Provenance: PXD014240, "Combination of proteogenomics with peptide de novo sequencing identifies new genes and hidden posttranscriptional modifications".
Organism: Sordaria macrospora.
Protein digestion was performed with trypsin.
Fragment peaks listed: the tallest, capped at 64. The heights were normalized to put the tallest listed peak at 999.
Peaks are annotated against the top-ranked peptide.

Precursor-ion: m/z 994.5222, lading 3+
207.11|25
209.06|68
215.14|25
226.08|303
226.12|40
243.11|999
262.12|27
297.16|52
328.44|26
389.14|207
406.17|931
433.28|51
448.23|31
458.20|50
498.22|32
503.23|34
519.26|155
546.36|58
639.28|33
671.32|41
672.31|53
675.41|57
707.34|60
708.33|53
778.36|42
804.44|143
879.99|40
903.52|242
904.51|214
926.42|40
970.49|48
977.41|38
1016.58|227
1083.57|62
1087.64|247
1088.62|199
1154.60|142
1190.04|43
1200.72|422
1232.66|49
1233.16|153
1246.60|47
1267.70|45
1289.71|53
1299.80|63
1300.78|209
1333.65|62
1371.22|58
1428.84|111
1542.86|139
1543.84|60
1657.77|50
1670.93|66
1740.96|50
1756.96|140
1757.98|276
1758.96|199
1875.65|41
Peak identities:
b_2 243.11
b_3 406.17
y_11 1200.72
b_2-NH3 226.08
y_10 1087.64
y_8 903.52
y_9 1016.58
b_3-NH3 389.14
b_4 519.26
y_7 804.44
y_16 1756.96
y_12 1299.80
b_6 707.34
y_5 546.36
y_6 675.41
y_4 433.28
SQNQ internal 458.20
b_7 778.36
FN internal 262.12
LT internal 215.14
Candidate: NQYLSTASFNVSQNQVLAIVEELTGKK
Est. probability: 99%
Modified residues: none
Chemical formula: C131H213N35O44
Theoretical neutral mass: 2980.5506 Da
Precursor error: -1.9 ppm
Explained intensity: 60%
Bond coverage: 15 of 26
Protein: NmrA-like domain-containing protein (SMACR_07474, A0A8S8ZJ84)
Location: 206-232
Precursor neutral mass: 2980.545 Da
Order taken from the database: N1-Q2, S5-T6, S8-V11, S12-Q15, T24-K27